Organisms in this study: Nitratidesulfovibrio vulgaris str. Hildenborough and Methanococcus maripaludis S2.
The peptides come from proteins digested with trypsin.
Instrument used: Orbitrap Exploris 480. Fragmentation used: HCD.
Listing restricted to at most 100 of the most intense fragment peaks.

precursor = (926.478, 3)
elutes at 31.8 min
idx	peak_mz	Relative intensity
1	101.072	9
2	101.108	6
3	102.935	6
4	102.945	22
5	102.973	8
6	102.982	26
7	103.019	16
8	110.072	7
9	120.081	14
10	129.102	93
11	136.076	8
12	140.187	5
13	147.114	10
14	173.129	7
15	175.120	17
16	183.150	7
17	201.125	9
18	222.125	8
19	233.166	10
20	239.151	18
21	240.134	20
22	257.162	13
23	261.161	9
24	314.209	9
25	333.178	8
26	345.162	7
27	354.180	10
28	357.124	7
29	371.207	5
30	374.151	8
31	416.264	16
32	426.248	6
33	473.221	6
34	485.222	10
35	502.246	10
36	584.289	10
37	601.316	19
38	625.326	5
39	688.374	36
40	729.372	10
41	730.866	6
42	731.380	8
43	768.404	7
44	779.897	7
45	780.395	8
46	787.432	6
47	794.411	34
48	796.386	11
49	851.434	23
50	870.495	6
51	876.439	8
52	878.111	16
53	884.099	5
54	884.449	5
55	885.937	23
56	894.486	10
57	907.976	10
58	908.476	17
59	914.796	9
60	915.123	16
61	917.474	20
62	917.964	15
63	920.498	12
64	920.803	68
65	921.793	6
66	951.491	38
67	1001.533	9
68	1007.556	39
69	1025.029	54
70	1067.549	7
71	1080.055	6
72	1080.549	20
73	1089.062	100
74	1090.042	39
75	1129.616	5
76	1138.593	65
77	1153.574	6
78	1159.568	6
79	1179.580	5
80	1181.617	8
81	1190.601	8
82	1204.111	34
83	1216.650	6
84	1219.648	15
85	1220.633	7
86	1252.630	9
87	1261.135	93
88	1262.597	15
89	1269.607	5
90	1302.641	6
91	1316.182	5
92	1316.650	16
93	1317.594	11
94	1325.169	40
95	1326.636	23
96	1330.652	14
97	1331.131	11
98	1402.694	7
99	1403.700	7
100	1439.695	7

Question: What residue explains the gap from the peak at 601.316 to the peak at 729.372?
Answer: The residue mass of glutamine (Q) is 128.059, which matches the gap of 128.056.

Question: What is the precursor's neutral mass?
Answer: Result 2776.412 Da; calc: (m/z − 1.00728) × 3.

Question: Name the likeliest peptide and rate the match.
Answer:
* KQNMVQFSINPDRPDYLSVEGLAR (prob. 99%)

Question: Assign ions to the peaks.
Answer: 101.072 -> Q immonium, 101.108 -> a1+, 120.081 -> F immonium, 136.076 -> Y immonium, 173.129 -> internal SI-CO, 175.120 -> y1+, 201.125 -> internal SI, 239.151 -> b2-H2O+, 240.134 -> b2-NH3+, 257.162 -> b2+, 345.162 -> internal NMV, 354.180 -> b3-NH3+, 371.207 -> b3+, 374.151 -> internal QNM, 416.264 -> y4+, 473.221 -> internal QNMV, 485.222 -> b4-NH3+, 502.246 -> b4+, 584.289 -> b5-NH3+, 601.316 -> b5+, 688.374 -> y12++, 729.372 -> b6+, 779.897 -> b13++, 780.395 -> b13++ M+1, 794.411 -> y14++, 851.434 -> y15++, 876.439 -> b7+, 885.937 -> b15++, 907.976 -> y16++, 908.476 -> y16++ M+1, 920.803 -> prec-NH3+++, 951.491 -> y17++, 1007.556 -> y9+, 1025.029 -> y18++, 1080.055 -> y19-H2O++, 1080.549 -> y19-NH3++, 1089.062 -> y19++, 1138.593 -> y20++, 1190.601 -> b10+, 1204.111 -> y21++, 1219.648 -> y11+, 1252.630 -> y22-NH3++, 1261.135 -> y22++, 1316.650 -> y23-NH3++, 1325.169 -> y23++, 1402.694 -> b12+, 1403.700 -> b12+ M+1